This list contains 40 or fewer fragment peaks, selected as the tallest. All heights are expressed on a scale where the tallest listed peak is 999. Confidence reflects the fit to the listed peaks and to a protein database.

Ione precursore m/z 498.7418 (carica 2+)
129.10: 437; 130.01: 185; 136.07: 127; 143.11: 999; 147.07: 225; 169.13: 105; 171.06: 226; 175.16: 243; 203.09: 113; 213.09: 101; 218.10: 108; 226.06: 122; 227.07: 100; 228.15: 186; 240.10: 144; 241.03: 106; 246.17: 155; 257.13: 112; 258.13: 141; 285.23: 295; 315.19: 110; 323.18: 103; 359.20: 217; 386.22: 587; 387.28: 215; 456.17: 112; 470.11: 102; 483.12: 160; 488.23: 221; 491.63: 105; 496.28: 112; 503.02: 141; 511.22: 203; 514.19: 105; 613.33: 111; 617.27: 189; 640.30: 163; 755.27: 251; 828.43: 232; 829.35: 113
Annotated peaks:
- 147.07: y1 +K
- 218.10: y2 +A
- 514.19: y4 +S(+79.97)E
- 483.12: b4
- 129.10: y1-H2O
- 143.11: a1
- 240.10: a2
Best match: K(+42.01)PSKS(+79.97)EAK
Posterior probability: 25%
Next best: KPSK(+42.01)S(+79.97)EAK (20%); (+42.01)-KPSKS(+79.97)EAK (10%)
Too few site-determining ions to place the modification firmly.

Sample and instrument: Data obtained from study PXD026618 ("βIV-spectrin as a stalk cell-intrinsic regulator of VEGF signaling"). In terms of species, the sample is from Mus musculus. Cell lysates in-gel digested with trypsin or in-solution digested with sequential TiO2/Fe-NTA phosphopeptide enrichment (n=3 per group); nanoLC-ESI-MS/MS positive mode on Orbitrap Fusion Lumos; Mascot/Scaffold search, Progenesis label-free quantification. Conditions of this sample: material: endothelial cells. Mass spectrometer: Orbitrap Fusion Lumos. Low-resolution MS/MS; allow 0.5 m/z on fragment masses.